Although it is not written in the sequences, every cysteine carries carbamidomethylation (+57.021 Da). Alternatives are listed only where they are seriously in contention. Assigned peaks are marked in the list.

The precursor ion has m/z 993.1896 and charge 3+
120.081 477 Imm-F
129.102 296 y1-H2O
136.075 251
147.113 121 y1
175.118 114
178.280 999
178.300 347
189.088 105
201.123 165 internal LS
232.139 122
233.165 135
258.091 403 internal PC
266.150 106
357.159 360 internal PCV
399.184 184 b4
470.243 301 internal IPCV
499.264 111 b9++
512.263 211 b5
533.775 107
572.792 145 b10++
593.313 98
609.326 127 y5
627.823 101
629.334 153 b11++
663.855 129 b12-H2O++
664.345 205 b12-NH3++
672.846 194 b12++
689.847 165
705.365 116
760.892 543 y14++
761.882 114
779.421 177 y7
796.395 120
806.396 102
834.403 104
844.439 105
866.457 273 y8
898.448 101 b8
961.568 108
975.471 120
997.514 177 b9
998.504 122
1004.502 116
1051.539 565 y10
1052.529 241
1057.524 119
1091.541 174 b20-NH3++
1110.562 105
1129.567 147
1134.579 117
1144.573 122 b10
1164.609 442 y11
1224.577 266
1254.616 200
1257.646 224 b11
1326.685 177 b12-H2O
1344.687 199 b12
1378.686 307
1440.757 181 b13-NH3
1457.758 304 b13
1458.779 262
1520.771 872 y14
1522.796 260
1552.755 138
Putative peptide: GFHGIKEEVFLSIPCVLGQSGITDFVK, probability 0.99
Mods: only the fixed ones; Monoisotopic mass: 2976.5419 Da; Matched intensity: 58%; Bonds covered: 14 of 26; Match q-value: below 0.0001; Protein: L-lactate dehydrogenase C chain (Ldhc, P00342); Residues the ladder does not order: G1-G4, K6-E8, P14-V16, G18-Q19, G21-I22, T23-V26

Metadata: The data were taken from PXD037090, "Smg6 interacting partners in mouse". This one is from Mus musculus. Sample conditions: material: chromatoid body from testis; genotype: Smg6 germ-cell conditional knockout (Ngn3-Cre); extract: DDX4 immunoprecipitation (chromatoid body isolation). The peptides come from proteins digested with trypsin. The instrument was LTQ Orbitrap Elite, and the fragmentation method was HCD.